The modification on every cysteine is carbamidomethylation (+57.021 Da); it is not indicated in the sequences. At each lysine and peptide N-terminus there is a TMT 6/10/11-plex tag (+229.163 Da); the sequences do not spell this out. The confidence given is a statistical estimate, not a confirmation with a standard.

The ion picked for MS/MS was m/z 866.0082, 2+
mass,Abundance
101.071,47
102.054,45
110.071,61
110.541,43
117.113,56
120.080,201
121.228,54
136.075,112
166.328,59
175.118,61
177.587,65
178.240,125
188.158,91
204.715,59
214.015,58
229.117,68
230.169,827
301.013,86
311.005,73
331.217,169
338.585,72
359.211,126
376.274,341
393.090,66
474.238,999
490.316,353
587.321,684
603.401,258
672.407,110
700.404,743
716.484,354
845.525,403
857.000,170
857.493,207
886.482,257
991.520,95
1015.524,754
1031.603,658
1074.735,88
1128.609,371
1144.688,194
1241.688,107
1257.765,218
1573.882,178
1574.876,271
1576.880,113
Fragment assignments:
- y1+ +K, 376.274
- y2+ +N, 490.316
- y3+ +L, 603.401
- y4+ +L, 716.484
- y5+ +E, 845.525
- y6+ +W, 1031.603
- y7+ +I, 1144.688
- y8+ +L, 1257.765
- b1+ +E, 359.211
- b2+ +D, 474.238
- b3+ +L, 587.321
- b4+ +I, 700.404
- b5+ +W, 886.482
- b6+ +E, 1015.524
- b7+ +L, 1128.609
- b8+ +L, 1241.688
- a1+, 331.217
- a4+, 672.407
- precursor-H2O++, 857.000
- precursor-NH3++, 857.493
- internal DL, 229.117
- imm E, 102.054
- tag ion, 230.169
Suggested sequence: EDLIWELLNK
Chance of being right: 99%
Next best: none in contention
PTMs: only the fixed ones
Chemical formula: C75[13C]8H133N15[15N]2O22
Calculated monoisotopic mass: 1730.0020 Da
Mass error: -0.1 ppm
Matched intensity: 80%
Protein match: Lactotransferrin (LTF, A0ABI7ZHK1)
Species: Felis catus
Precursor neutral mass: 1730.002 Da
Order taken from the database: none

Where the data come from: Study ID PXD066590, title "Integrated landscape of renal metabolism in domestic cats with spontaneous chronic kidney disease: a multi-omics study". The sample originates from Felis catus. The protease used was trypsin. Tandem mass spectra were obtained on Orbitrap Fusion Lumos.